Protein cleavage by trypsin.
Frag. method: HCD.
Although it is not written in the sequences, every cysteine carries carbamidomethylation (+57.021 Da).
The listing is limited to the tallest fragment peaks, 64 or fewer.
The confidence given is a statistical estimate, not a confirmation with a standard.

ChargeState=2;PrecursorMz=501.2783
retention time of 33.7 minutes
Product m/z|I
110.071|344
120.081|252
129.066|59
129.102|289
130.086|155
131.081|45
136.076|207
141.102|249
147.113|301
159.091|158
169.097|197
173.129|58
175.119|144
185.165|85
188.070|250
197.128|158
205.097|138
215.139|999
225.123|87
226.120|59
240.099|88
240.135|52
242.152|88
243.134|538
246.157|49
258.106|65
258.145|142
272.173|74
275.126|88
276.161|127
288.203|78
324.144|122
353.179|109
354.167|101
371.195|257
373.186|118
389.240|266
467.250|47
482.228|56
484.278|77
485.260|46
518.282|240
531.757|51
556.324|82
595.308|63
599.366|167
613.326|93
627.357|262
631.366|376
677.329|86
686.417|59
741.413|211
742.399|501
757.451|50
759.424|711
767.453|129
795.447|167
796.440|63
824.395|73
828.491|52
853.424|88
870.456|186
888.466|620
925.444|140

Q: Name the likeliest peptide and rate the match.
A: LEQLELEK - 99%

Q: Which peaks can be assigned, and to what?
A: [(129.102, "y_1-H2O"), (130.086, "y_1-NH3"), (147.113, "y_1"), (215.139, "a_2"), (225.123, "b_2-H2O"), (240.099, "internal-EQ-H2O"), (242.152, "internal-QL"), (243.134, "b_2"), (258.106, "internal-EQ"), (258.145, "y_2-H2O"), (353.179, "b_3-H2O"), (354.167, "b_3-NH3"), (371.195, "b_3"), (389.240, "y_3"), (467.250, "b_4-NH3"), (484.278, "b_4"), (485.260, "internal-LELE"), (518.282, "y_4"), (595.308, "b_5-H2O"), (631.366, "y_5"), (741.413, "y_6-H2O"), (742.399, "y_6-NH3"), (759.424, "y_6"), (870.456, "y_7-H2O"), (888.466, "y_7")]